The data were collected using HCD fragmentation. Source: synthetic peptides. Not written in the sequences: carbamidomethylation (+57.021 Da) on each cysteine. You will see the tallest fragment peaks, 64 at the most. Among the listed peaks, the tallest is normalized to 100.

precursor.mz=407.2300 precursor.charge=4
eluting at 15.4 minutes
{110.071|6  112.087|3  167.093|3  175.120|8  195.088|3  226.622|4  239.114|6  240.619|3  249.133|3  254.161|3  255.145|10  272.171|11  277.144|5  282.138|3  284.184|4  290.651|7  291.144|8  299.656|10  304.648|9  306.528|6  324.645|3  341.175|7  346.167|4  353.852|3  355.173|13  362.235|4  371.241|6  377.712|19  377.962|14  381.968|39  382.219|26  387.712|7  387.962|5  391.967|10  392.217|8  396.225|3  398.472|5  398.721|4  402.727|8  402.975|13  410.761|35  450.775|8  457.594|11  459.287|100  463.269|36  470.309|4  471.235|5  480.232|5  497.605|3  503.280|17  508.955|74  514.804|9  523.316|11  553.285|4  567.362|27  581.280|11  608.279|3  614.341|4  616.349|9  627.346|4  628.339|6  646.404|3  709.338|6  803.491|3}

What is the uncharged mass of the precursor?
In daltons, 1624.891, from (m/z − 1.00728) × 4.

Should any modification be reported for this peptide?
No modification to report.

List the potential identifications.
THRGEQPPRPVVPR (0.99)

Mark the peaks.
[(175.12, "y1"), (272.17, "y2"), (371.24, "y3"), (470.31, "y4"), (567.36, "y5"), (284.18, "y5(2+)"), (362.24, "y6(2+)"), (410.76, "y7(2+)"), (459.29, "y8(2+)"), (306.53, "y8(3+)"), (523.32, "y9(2+)"), (616.35, "y11(2+)"), (463.27, "y12(3+)"), (508.96, "y13(3+)"), (381.97, "y13(4+)"), (239.11, "b2"), (226.62, "b4(2+)"), (581.28, "b5"), (291.14, "b5(2+)"), (709.34, "b6"), (355.17, "b6(2+)"), (353.85, "b9(3+)"), (628.34, "b11(2+)"), (254.16, "y2-18"), (255.15, "y2-17"), (803.49, "y7-17"), (450.78, "y8-17(2+)"), (514.80, "y9-17(2+)"), (282.14, "b5-18(2+)"), (346.17, "b6-18(2+)"), (553.29, "a5"), (402.73, "precursor-18(4+)"), (402.98, "precursor-17(4+)"), (471.24, "RGEQ internal"), (480.23, "HRGE internal"), (646.40, "PPRPVV internal"), (110.07, "imm(H)"), (112.09, "imm(R-17)"), (382.22, "y13(4+) M+1")]